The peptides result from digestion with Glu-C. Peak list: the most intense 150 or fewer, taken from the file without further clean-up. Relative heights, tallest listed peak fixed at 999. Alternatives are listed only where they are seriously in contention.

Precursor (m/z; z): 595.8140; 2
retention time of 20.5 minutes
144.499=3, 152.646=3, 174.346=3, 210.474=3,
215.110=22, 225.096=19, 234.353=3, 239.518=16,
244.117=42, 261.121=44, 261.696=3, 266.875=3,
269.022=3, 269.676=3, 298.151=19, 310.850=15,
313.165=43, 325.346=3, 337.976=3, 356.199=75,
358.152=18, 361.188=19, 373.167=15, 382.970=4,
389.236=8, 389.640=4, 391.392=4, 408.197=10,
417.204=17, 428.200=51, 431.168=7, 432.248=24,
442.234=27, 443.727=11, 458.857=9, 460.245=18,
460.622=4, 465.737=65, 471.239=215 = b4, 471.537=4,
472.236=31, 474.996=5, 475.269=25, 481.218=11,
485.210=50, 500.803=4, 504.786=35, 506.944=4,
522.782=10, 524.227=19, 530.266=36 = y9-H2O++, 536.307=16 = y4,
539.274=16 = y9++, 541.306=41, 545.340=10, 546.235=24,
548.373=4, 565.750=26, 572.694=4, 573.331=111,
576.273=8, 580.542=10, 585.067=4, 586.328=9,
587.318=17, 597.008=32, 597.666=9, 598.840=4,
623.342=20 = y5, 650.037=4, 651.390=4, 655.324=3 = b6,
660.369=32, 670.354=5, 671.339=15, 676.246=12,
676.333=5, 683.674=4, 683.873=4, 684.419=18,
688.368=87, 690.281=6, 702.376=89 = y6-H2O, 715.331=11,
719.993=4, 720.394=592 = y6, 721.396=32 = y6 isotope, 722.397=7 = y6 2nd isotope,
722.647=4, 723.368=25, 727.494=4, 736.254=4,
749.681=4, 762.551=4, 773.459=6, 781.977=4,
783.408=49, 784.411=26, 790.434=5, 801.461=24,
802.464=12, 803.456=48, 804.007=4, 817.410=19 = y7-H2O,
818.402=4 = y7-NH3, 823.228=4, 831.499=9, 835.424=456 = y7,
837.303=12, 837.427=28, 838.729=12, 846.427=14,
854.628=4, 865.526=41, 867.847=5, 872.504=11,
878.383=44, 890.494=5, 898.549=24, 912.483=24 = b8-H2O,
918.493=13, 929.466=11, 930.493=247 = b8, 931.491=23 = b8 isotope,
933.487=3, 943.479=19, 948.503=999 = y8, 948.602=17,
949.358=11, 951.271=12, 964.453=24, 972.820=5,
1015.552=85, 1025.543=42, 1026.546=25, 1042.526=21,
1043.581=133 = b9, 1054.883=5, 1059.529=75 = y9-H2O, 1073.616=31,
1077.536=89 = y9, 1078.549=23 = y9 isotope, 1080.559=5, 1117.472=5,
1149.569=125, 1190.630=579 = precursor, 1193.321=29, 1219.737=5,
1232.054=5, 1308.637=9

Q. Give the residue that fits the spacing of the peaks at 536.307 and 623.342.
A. The peaks are 87.035 apart, matching serine (S) with residue mass 87.032.

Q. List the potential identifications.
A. IEIDPSKFLE [0.99]